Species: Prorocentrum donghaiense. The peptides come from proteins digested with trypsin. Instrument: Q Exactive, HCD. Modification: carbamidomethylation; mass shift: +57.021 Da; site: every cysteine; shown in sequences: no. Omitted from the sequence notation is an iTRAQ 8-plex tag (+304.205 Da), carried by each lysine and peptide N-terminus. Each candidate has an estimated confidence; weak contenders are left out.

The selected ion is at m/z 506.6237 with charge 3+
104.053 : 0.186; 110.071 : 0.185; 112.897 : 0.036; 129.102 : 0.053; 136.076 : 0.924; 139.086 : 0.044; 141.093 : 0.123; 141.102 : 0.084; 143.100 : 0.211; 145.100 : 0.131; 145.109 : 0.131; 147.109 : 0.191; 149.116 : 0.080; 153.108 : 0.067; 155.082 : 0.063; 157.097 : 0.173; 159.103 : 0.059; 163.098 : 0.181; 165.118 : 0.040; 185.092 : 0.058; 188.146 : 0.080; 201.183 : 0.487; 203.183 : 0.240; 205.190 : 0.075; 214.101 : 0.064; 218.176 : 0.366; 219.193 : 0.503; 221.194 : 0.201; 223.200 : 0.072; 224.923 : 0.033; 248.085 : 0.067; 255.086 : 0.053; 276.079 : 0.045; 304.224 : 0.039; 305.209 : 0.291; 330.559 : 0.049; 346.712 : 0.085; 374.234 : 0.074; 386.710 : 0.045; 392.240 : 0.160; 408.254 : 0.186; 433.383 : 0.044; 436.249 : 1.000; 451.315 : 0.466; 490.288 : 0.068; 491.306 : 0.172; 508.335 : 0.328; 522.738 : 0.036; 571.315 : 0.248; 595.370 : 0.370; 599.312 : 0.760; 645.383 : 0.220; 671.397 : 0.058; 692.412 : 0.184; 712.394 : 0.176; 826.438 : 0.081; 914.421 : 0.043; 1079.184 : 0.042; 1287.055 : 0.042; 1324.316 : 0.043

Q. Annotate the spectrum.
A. {"451.315": "y1 +K", "508.335": "y2 +G", "595.370": "y3 +S", "692.412": "y4 +P", "346.712": "y4^2", "436.249": "b1 +M", "599.312": "b2 +Y", "712.394": "b3 +I", "826.438": "b4 +N", "491.306": "y2-NH3", "408.254": "a1", "571.315": "a2", "157.097": "int(PS-CO)", "185.092": "int(PS)", "104.053": "Imm-M", "136.076": "Imm-Y", "305.209": "cleaved tag"}

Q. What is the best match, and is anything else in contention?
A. MYINPSGK [high, 99%]

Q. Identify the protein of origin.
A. methionine adenosyltransferase (PCOR1329_LOCUS21672, A0ABN9RNG5, Prorocentrum cordatum), residues 277 to 284 (shared; other genes: 3).

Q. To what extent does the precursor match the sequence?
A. m/z calculated: 506.6250. Resulting error: -2.7 ppm.

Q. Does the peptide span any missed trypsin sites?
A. Zero missed sites.